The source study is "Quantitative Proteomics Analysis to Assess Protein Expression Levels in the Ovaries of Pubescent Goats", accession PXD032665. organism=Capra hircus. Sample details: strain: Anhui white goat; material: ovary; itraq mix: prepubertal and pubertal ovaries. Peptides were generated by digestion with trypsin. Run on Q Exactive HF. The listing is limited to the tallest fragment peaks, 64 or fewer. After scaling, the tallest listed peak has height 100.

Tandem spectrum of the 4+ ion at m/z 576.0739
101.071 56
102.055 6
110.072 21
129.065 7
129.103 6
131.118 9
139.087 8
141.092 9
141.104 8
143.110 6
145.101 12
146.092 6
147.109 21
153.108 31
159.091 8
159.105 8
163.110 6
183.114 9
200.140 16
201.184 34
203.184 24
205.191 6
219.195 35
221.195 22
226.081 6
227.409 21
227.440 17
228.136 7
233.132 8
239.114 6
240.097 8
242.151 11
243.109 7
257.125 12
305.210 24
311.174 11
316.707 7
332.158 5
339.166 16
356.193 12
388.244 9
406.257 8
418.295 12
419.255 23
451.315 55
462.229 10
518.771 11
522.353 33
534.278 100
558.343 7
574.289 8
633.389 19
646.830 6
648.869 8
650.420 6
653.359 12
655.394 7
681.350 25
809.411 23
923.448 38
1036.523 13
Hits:
1) (+304.21)-NDFQNLQQVFLQAK(+304.21) [0.99]
Modified residues: an iTRAQ 8-plex tag on the N-terminus and an iTRAQ 8-plex tag on K14 | Elemental formula: C90[13C]14H165N27[15N]2O29 | Precursor error: -3.2 ppm | Explained intensity: 45% | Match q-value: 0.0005
Explained peaks:
101.071 56 = Q immonium
102.055 6 = unassigned
110.072 21 = unassigned
129.065 7 = unassigned
129.103 6 = unassigned
131.118 9 = unassigned
139.087 8 = unassigned
141.092 9 = unassigned
141.104 8 = unassigned
143.110 6 = unassigned
145.101 12 = unassigned
146.092 6 = unassigned
147.109 21 = unassigned
153.108 31 = unassigned
159.091 8 = unassigned
159.105 8 = unassigned
163.110 6 = unassigned
183.114 9 = unassigned
200.140 16 = unassigned
201.184 34 = unassigned
203.184 24 = unassigned
205.191 6 = unassigned
219.195 35 = unassigned
221.195 22 = unassigned
226.081 6 = unassigned
227.409 21 = unassigned
227.440 17 = unassigned
228.136 7 = unassigned
233.132 8 = unassigned
239.114 6 = unassigned
240.097 8 = unassigned
242.151 11 = unassigned
243.109 7 = unassigned
257.125 12 = unassigned
305.210 24 = intact tag
311.174 11 = unassigned
316.707 7 = unassigned
332.158 5 = unassigned
339.166 16 = unassigned
356.193 12 = int. QNL
388.244 9 = unassigned
406.257 8 = unassigned
418.295 12 = unassigned
419.255 23 = b1
451.315 55 = y1
462.229 10 = unassigned
518.771 11 = unassigned
522.353 33 = y2
534.278 100 = b2
558.343 7 = unassigned
574.289 8 = unassigned
633.389 19 = y8(2+)
646.830 6 = unassigned
648.869 8 = unassigned
650.420 6 = y3
653.359 12 = a3
655.394 7 = unassigned
681.350 25 = b3
809.411 23 = b4
923.448 38 = b5
1036.523 13 = b6